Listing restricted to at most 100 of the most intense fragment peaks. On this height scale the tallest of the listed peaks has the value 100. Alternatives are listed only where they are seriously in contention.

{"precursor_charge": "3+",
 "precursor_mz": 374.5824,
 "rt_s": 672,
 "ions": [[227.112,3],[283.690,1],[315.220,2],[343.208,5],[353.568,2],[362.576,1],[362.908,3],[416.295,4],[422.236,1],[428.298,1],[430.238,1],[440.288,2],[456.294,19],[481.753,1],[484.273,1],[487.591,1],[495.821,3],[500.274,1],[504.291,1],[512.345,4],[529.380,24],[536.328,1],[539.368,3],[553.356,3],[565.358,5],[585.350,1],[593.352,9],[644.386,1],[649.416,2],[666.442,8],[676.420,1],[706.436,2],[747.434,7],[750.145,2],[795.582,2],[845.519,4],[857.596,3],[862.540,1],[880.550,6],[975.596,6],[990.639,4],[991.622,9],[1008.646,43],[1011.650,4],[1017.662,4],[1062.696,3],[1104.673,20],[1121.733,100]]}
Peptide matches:
  SRVLHLRKI - 35%
  SRVIHIRKL - 35%
  SRVLHIRKL - 25%
Neutral mass: 1120.725 Da
Peak labels (best match): b2-NH3 = 227.112, b3 = 343.208, y3 = 416.295, a4 = 428.298, b4 = 456.294, b8 2+ = 495.821, y4 = 529.380, a5 = 565.358, b5 = 593.352, y5-NH3 = 649.416, y5 = 666.442, b6 = 706.436, b7-NH3 = 845.519, b7 = 862.540, b8 = 990.639, y8-NH3 = 1017.662, parent = 1121.733

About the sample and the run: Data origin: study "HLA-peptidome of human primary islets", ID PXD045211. Sample from Homo sapiens. The study asks how interferon-alpha changes the HLA class I peptide repertoire presented by pancreatic beta cells, relevant to type 1 diabetes. This dataset holds the validation arm: HLA-I-bound peptides eluted from untreated primary human islet preparations from two non-diabetic donors, each injected twice. Experimental condition: material: pancreatic islets; clinical group: non-diabetic donor; treatment: none (untreated); extract: HLA class I-bound peptides (W6/32 immunoprecipitation). The experiment did not involve protease digestion of the sample. These spectra were measured on timsTOF SCP.